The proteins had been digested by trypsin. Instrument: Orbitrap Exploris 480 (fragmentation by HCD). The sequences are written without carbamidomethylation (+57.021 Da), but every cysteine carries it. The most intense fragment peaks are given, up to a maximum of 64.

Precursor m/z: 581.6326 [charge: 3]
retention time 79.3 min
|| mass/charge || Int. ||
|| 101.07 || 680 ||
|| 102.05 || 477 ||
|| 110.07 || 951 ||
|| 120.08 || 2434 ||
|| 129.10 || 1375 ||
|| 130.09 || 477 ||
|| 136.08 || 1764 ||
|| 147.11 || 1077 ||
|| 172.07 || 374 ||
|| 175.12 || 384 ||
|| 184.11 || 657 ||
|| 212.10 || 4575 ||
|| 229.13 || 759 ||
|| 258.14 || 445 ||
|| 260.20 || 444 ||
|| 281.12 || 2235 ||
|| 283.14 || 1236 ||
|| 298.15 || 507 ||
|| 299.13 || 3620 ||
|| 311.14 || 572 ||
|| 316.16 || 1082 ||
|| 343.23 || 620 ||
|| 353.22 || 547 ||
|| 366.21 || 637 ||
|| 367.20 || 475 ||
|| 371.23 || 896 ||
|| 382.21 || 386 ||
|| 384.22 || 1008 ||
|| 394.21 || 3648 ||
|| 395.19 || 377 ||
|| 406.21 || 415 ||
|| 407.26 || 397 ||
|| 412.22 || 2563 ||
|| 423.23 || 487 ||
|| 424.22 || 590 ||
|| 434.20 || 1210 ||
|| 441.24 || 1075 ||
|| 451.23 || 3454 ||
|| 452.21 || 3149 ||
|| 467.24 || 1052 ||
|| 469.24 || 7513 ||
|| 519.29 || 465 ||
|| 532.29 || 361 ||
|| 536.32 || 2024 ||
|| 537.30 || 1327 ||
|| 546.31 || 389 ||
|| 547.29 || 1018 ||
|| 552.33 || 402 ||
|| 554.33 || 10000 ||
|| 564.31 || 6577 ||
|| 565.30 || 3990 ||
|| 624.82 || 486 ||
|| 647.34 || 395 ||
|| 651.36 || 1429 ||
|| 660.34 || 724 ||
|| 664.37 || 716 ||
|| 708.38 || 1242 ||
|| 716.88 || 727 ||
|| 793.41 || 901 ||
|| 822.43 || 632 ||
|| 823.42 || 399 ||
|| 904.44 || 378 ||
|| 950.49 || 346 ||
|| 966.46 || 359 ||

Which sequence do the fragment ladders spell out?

The 3+ precursor ion, m/z 581.6326, has neutral mass 1741.876 Da.

Reading from the C-terminal end, the y series starts at water plus a proton (19.018):
y1 147.11: +128.09 = K
y2 260.20: +113.09 = L/I
y3 407.26: +147.06 = F
y4 536.32: +129.06 = E
y5 664.37: +128.05 = Q
y6 793.41: +129.04 = E
Gap between the last y ion and the whole peptide (MH+): 949.47 = a stretch of undetermined residues

Reading the b ions from the N-terminus, with a proton (1.007) as the start:
b? 467.24: +466.23 = a stretch of undetermined residues
b? 651.36: +184.12 = possibly A + L/I
b? 708.38: +57.02 = G
b? 822.43: +114.05 = N
b? 950.49: +128.06 = Q

Putting the steps together: {466.23}{184.12}GNQEQEFLK. This is not a full sequence. L = Leu or Ile.

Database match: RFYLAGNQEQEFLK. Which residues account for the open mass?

466.23 = RFY (calculated 466.233)
184.12 = LA (calculated 184.121)
Peptide mass: 1741.879 Da (calculated).

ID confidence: secure
Identified fragments: 101.07 -> immonium Q, 102.05 -> immonium E, 120.08 -> immonium F, 129.10 -> y1-H2O, 130.09 -> y1-NH3, 136.08 -> immonium Y, 147.11 -> y1, 260.20 -> y2, 407.26 -> y3, 467.24 -> b3, 536.32 -> y4, 647.34 -> y5-NH3, 651.36 -> b5, 664.37 -> y5, 708.38 -> b6, 793.41 -> y6, 822.43 -> b7, 904.44 -> y7-NH3, 950.49 -> b8